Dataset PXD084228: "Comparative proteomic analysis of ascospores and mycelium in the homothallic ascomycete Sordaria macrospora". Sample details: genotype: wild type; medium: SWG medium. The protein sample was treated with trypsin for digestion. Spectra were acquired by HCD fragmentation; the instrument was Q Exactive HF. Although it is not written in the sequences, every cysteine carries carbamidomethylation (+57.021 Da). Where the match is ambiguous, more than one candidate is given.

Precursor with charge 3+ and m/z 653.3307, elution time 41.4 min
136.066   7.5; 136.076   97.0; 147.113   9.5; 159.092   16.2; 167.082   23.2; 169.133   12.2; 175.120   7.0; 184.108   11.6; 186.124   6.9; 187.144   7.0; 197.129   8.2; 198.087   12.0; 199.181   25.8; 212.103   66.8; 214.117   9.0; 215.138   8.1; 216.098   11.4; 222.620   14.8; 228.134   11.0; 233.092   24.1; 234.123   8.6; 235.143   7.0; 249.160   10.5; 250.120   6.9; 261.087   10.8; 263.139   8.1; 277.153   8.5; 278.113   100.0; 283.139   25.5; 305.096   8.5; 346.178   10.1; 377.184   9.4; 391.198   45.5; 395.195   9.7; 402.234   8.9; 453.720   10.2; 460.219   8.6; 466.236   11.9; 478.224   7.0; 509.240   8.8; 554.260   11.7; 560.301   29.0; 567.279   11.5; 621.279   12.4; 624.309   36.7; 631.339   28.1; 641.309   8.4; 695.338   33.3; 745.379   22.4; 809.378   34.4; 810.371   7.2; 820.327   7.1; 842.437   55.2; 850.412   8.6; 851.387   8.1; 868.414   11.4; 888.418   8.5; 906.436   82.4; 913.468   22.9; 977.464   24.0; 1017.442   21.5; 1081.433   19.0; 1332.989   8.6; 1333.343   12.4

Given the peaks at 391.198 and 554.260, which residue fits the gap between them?
A gap of 163.062 fits tyrosine (Y), residue mass 163.063.

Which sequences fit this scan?
YNIYVNTIAPNAGTAM[Oxidation]TK (secure)

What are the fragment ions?
136.08: imm. Y | 147.11: y1 | 184.11: int. PN-CO | 186.12: int. VN-CO | 187.14: int. TI-CO | 197.13: int. TI-H2O | 198.09: int. NT-H2O | 212.10: int. PN | 214.12: int. VN | 215.14: int. TI | 216.10: int. NT | 228.13: int. NI | 235.14: int. YV-CO | 249.16: int. IY-CO | 250.12: a2 | 261.09: b2-NH3 | 263.14: int. YV | 277.15: int. IY | 278.11: b2 | 283.14: int. APN | 377.18: y3-H2O | 391.20: b3 | 395.20: y3 | 402.23: y4-CH4SO | 453.72: y9 2+ | 466.24: y4 | 554.26: b4 | 560.30: y6-CH4SO | 567.28: y5 | 624.31: y6 | 631.34: y7-CH4SO | 695.34: y7 | 745.38: y8-CH4SO | 809.38: y8 | 842.44: y9-CH4SO | 850.41: b7-H2O | 851.39: b7-NH3 | 868.41: b7 | 888.42: y9-H2O | 906.44: y9 | 913.47: y10-CH4SO | 977.46: y10

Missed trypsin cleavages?
None were missed.

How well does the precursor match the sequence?
Error in ppm: +4.5 (calculated m/z 653.3278).

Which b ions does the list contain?
b2, b3, b4 and b7.

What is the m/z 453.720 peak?
m/z 453.720 is labelled y9 2+, which refers to the last 9 residues (PNAGTAMTK), charge 2+.